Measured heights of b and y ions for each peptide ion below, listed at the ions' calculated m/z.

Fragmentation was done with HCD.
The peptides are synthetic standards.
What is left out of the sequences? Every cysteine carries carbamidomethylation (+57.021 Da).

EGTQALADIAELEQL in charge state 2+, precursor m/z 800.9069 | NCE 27
* 132.1019 -> 13 = y(1)
* 260.1605 -> 100 = y(2)
* 389.2031 -> 28 = y(3)
* 416.1776 -> 9 = b(4)
* 487.2147 -> 22 = b(5)
* 502.2871 -> 20 = y(4)
* 600.2988 -> 38 = b(6)
* 631.3297 -> 13 = y(5)
* 671.3359 -> 42 = b(7)
* 702.3668 -> 16 = y(6)
* 786.3629 -> 43 = b(8)
* 815.4509 -> 8 = y(7)
* 899.4469 -> 46 = b(9)
* 930.4778 -> 4 = y(8)
* 970.4840 -> 35 = b(10)
* 1001.5150 -> 5 = y(9)
* 1099.5266 -> 98 = b(11)
* 1114.5990 -> 3 = y(10)
* 1212.6107 -> 24 = b(12)
* 1341.6532 -> 21 = b(13)

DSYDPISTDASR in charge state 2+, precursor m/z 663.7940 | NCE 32
* 175.1190 -> 3 = y(1)
* 203.0663 -> 11 = b(2)
* 262.1510 -> 2 = y(2)
* 333.1881 -> 10 = y(3)
* 366.1296 -> 4 = b(3)
* 423.7194 -> 15 = y(8)++
* 448.2150 -> 3 = y(4)
* 481.1565 -> 6 = b(4)
* 549.2627 -> 7 = y(5)
* 578.2093 -> 1 = b(5)
* 636.2947 -> 40 = y(6)
* 749.3788 -> 12 = y(7)
* 846.4316 -> 100 = y(8)
* 961.4585 -> 19 = y(9)
* 1124.5219 -> 2 = y(10)

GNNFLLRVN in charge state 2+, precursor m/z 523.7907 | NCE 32
* 133.0608 -> 15 = y(1)
* 172.0717 -> 35 = b(2)
* 232.1292 -> 5 = y(2)
* 286.1146 -> 18 = b(3)
* 388.2303 -> 44 = y(3)
* 433.1830 -> 8 = b(4)
* 501.3144 -> 95 = y(4)
* 614.3984 -> 100 = y(5)
* 761.4669 -> 41 = y(6)
* 815.4523 -> 9 = b(7)
* 875.5098 -> 28 = y(7)